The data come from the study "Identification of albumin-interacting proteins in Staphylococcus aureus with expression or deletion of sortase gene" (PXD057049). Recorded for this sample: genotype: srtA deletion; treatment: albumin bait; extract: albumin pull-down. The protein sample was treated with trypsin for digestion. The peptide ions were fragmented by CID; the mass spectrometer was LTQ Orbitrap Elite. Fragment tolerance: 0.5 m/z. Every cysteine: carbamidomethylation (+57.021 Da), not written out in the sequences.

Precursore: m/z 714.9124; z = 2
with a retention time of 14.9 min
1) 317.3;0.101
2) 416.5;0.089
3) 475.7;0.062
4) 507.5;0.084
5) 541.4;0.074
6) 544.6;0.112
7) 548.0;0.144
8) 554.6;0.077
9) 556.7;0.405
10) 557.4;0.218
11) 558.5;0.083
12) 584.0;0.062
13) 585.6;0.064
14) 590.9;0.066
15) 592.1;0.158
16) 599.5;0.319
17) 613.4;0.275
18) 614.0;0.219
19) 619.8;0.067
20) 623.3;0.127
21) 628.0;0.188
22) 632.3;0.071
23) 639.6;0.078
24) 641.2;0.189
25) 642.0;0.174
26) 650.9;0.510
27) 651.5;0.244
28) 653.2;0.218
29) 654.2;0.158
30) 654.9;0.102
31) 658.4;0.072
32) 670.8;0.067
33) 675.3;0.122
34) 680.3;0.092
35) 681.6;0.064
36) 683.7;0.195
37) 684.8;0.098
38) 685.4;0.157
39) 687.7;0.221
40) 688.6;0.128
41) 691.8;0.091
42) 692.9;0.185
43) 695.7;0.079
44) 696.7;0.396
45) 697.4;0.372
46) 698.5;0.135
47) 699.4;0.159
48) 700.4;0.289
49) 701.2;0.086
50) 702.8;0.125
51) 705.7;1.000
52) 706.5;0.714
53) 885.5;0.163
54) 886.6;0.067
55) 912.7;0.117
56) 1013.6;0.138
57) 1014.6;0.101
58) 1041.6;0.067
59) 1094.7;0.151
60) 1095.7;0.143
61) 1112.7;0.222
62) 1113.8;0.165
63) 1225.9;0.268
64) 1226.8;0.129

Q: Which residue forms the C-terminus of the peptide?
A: K (lysine).

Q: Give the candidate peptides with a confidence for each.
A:
1. ALETARNEKVIGK	99%

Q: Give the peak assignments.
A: 317.3 [y3] | 416.5 [y4] | 544.6 [y5] | 705.7 [precursor-H2O(2+)] | 885.5 [b8] | 886.6 [b8 13C] | 1013.6 [b9] | 1094.7 [b10-H2O] | 1112.7 [b10] | 1113.8 [b10 13C] | 1225.9 [b11] | 1226.8 [b11 13C]

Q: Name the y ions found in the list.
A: y3, y4 and y5.

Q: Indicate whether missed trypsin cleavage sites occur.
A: 2, namely after R6 and K9.

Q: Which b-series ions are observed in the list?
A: b8, b9, b10 and b11.

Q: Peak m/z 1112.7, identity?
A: Peak m/z 1112.7 -> b10: the first 10 residues (ALETARNEKV), charge 1+.